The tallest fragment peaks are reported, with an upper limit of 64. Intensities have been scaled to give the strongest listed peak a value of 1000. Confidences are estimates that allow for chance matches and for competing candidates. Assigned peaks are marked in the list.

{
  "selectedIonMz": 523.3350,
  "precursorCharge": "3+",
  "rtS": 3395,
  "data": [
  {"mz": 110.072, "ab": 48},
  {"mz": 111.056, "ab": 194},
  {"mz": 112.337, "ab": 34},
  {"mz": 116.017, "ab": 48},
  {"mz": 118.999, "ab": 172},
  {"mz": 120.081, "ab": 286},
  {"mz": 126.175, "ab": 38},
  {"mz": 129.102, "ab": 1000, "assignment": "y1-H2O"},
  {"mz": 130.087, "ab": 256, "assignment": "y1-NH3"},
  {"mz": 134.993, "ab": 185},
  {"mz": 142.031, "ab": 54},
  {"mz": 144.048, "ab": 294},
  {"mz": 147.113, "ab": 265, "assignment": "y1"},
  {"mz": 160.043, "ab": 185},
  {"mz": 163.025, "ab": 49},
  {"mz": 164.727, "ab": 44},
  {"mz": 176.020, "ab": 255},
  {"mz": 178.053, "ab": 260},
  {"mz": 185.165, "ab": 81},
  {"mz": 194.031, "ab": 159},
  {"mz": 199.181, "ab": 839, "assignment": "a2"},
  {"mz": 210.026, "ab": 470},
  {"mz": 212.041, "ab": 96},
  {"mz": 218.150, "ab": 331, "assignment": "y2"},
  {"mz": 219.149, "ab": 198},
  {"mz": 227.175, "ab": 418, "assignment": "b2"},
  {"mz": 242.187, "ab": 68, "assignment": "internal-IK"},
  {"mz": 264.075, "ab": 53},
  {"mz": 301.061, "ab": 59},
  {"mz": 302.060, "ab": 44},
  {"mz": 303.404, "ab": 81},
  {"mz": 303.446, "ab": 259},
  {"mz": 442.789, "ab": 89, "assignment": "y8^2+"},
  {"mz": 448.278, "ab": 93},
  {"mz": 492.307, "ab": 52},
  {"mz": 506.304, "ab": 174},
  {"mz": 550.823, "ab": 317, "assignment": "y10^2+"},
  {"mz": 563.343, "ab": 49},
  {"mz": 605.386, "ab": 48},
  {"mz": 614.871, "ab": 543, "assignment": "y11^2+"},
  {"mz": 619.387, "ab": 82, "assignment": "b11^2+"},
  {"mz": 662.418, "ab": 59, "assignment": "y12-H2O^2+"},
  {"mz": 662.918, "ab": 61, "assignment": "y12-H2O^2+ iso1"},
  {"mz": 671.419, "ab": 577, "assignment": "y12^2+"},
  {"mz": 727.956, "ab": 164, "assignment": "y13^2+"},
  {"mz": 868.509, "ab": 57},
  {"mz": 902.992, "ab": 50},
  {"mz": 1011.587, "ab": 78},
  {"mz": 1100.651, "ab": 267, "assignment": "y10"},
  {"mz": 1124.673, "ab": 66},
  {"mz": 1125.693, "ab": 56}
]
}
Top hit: LIIKTDVIRNAIAK
Assignment confidence: 0.99
Close rivals: nothing close
Modified residues: none
Molecular formula: C71H130N20O19
Intensity explained: 55%
Cleavages seen: 8 of 13
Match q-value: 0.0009
Species: Drosophila virilis

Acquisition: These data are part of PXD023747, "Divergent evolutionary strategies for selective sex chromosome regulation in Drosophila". The sample was sourced from Drosophila virilis. Sample conditions: treatment: FLAG-only control pull-down; extract: anti-FLAG affinity purification, on-bead tryptic digest. The protease here was trypsin. Spectra from Q Exactive HF, fragmentation method HCD.